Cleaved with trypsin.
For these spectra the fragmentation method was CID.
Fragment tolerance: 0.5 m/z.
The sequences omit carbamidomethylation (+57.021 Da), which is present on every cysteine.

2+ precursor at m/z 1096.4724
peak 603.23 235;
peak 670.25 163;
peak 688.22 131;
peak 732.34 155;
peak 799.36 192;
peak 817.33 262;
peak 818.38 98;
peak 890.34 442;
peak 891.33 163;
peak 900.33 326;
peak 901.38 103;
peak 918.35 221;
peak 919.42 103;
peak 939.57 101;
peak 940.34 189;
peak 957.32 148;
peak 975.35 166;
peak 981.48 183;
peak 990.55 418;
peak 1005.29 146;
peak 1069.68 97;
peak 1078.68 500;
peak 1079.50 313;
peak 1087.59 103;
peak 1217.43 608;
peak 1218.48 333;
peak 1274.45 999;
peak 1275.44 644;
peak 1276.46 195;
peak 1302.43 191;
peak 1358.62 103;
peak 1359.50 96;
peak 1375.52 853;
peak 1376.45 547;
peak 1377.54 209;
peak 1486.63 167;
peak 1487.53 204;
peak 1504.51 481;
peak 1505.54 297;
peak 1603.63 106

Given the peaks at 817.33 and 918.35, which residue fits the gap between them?
The residue matching the gap of 101.02 is threonine (T), residue mass 101.05.

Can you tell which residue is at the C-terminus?
R, that is, arginine.

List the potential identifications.
VLTCDVETGPDDGTENENAR, probability 99%

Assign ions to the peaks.
y5 at 603.23; y6 at 732.34; y8 at 890.34; y9 at 1005.29; y11 at 1217.43; y12 at 1274.45; y13 at 1375.52; y14 at 1504.51; y15 at 1603.63; y17++ at 940.34; y18++ at 990.55; b6 at 688.22; b7 at 817.33; b8 at 918.35; b9 at 975.35; b12 at 1302.43; y14-H2O at 1486.63; y14-NH3 at 1487.53; y18-H2O++ at 981.48; b6-H2O at 670.25; b7-H2O at 799.36; b8-H2O at 900.33; b9-H2O at 957.32; precursor-H2O++ at 1087.59; b7 isotope at 818.38; y8 isotope at 891.33; b8-H2O isotope at 901.38; b8 isotope at 919.42; y11 isotope at 1218.48; y12 isotope at 1275.44; y13 isotope at 1376.45; y14 isotope at 1505.54

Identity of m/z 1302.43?
m/z 1302.43 is due to b12, that is, the first 12 residues (VLTCDVETGPDD), charge 1+.